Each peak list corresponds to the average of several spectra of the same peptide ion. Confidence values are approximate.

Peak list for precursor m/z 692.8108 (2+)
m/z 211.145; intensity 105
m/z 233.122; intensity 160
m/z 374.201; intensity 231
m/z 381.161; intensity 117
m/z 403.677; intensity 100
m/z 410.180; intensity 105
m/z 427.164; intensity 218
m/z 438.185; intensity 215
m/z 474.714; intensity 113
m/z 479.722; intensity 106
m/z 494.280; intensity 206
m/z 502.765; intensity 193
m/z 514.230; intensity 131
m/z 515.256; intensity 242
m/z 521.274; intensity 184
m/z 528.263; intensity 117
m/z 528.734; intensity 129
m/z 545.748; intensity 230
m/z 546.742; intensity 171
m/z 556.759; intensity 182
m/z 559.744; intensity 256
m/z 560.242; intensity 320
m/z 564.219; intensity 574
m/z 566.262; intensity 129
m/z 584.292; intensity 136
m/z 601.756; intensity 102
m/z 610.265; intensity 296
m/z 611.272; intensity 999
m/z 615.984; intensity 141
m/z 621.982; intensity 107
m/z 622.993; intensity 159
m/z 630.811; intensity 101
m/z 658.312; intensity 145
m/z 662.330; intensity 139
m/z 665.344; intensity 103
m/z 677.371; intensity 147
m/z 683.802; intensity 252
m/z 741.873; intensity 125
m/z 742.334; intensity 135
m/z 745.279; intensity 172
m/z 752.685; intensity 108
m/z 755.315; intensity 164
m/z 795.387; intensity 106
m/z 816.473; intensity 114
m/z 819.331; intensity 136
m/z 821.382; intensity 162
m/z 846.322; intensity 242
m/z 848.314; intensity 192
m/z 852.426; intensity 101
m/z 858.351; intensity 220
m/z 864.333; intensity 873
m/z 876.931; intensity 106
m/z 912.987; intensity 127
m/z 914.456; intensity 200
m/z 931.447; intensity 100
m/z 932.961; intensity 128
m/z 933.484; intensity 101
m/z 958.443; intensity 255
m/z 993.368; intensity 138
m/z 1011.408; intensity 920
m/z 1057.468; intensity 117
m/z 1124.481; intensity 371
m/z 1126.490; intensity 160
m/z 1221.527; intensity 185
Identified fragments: 427.164 = y3, 564.219 = y4, 864.333 = y7, 1011.408 = y8, 1124.481 = y9, 1221.527 = y10, 611.272 = y10^2+, 374.201 = b3, 521.274 = b4, 821.382 = b7, 958.443 = b8, 479.722 = b8^2+, 559.744 = b9^2+, 610.265 = b10^2+, 846.322 = y7-H2O, 993.368 = y8-H2O, 233.122 = a2, 683.802 = prec-H2O^2+, 211.145 = int. PL, 381.161 = int. GWH, 438.185 = int. GGWH, 560.242 = b9^2+ iso1
Peptide call: YPLFGGWHC[Carbamidomethyl]TF [0.99]
Elemental formula: C68H85N15O15S | Monoisotopic mass: 1383.6070 Da | Explained intensity: 55% | Backbone bonds with an ion: 8 of 10 | Order not shown by the fragments: G5-W7

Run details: The specimen is from Zea mays. MS/MS fragmentation: CID.